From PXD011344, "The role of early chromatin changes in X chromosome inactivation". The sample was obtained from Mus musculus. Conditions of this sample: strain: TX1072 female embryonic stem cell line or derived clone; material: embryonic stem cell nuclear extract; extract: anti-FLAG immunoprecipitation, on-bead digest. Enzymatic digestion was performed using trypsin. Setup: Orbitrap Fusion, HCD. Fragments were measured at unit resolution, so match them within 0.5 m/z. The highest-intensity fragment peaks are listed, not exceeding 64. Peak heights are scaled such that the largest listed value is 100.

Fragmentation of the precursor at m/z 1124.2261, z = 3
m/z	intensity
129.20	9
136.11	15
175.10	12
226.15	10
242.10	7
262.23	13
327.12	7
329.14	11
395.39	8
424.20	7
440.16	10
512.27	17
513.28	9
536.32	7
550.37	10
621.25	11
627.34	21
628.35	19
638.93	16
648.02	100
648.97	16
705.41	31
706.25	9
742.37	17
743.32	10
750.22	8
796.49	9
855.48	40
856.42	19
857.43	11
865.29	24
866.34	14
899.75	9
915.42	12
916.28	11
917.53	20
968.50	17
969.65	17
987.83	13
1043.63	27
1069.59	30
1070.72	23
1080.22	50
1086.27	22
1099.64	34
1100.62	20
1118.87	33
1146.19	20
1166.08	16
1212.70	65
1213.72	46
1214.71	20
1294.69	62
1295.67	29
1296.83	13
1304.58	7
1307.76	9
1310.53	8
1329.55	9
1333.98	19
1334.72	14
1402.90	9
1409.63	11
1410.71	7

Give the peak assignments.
{"175.10": "y1 +R", "262.23": "y2 +S", "512.27": "y4 +HL", "627.34": "y5 +D", "742.37": "y6 +D", "855.48": "y7 +L", "968.50": "y8 +I", "1069.59": "y9 +T", "1294.69": "y11 +PQ", "648.02": "y11^2", "1409.63": "y12 +D", "1080.22": "y19^2", "1333.98": "y24^2", "440.16": "b5", "915.42": "b9", "1099.64": "b11 +AL", "1212.70": "b12 +L", "226.15": "b3-H2O", "550.37": "b11^2 or b6-H2O", "705.41": "b7 or y12^2", "136.11": "imm(Y)", "743.32": "y6 M+1", "856.42": "y7 M+1", "1070.72": "y9 M+1", "1100.62": "b11 M+1", "1213.72": "b12 M+1", "1295.67": "y11 M+1", "1410.71": "y12 M+1"}

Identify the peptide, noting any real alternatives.
DGAPVQHPLALLPSGSYEEDPQTILDDHLSR - 0.99